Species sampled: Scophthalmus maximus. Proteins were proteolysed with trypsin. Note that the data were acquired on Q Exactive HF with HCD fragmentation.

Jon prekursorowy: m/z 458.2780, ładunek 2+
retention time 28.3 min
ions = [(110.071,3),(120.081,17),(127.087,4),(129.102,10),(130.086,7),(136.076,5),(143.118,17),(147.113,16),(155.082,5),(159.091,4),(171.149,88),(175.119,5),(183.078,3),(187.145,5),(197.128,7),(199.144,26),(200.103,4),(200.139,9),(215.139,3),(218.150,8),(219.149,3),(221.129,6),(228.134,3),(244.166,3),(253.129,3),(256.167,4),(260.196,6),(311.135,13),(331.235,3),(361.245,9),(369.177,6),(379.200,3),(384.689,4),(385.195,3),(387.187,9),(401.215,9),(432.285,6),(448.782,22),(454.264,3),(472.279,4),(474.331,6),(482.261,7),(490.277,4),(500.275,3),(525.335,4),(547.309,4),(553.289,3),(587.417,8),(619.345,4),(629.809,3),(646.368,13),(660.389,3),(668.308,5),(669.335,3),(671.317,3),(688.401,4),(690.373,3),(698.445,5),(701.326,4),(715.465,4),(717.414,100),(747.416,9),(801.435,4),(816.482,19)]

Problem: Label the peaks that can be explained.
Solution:
| m/z | ion |
|---|---|
| 147.113 | y1 +K |
| 218.150 | y2 +A |
| 331.235 | y3 +I |
| 432.285 | y4 +T |
| 547.309 | y5 +D |
| 660.389 | y6 +L |
| 717.414 | y7 +G |
| 816.482 | y8 +V |
| 199.144 | b2 +VV |
| 256.167 | b3 +G |
| 129.102 | y1-H2O |
| 130.086 | y1-NH3 |
| 200.139 | y2-H2O |
| 171.149 | a2 |
| 187.145 | internal TI-CO |
| 197.128 | internal TI-H2O |
| 215.139 | internal TI |
| 387.187 | internal GLDT |

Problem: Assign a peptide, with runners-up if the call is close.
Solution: VVGLDTIAK (0.99)